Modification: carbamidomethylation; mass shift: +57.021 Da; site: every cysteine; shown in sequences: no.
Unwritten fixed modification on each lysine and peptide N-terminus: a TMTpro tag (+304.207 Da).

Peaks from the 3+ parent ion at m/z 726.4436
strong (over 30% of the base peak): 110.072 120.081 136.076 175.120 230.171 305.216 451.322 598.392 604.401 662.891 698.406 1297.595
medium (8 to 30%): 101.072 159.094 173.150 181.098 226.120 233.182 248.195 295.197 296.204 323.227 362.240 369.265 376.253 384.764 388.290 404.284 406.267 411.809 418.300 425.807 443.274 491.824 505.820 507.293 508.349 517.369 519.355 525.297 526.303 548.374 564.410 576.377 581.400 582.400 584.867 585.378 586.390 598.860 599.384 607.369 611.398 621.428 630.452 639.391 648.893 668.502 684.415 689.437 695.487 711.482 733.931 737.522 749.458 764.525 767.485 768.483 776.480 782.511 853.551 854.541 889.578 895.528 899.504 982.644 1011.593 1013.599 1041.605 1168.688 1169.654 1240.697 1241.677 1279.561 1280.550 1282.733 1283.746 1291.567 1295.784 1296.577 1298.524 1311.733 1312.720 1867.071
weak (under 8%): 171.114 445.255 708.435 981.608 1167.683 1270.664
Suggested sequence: KICWQAAIFK, probability 99%
Monoisotopic mass: 2176.3012 Da | Precursor mass error: +3.5 ppm | Bonds covered: 9 of 9 | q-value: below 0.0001 | Protein: Phosphatidylinositol 4-kinase alpha (Pi4ka, E9Q3L2) | Residues: 1844-1853 | Species: Mus musculus | Order taken from the database: none
Ions assigned: y1 +K (451.32), y2 +F (598.39), y3 +I (711.48), y4 +A (782.51), y5 +A (853.55), y6 +Q (981.61), y7 +W (1167.68), b1 +K (737.52), b1^2 (369.27), b2^2 +I (425.81), b3^2 +C (505.82), b4^2 +W (598.86), b5^2 +Q (662.89), b6^2 +A (698.41), b7^2 +A (733.93), a3 (982.64), immonium Q (101.07), immonium F (120.08), immonium W (159.09), tag ion (305.22)

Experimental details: Species sampled: Mus musculus. Sample conditions: material: medial prefrontal cortex. Protein cleavage by trypsin. Source instrument: Orbitrap Fusion Lumos.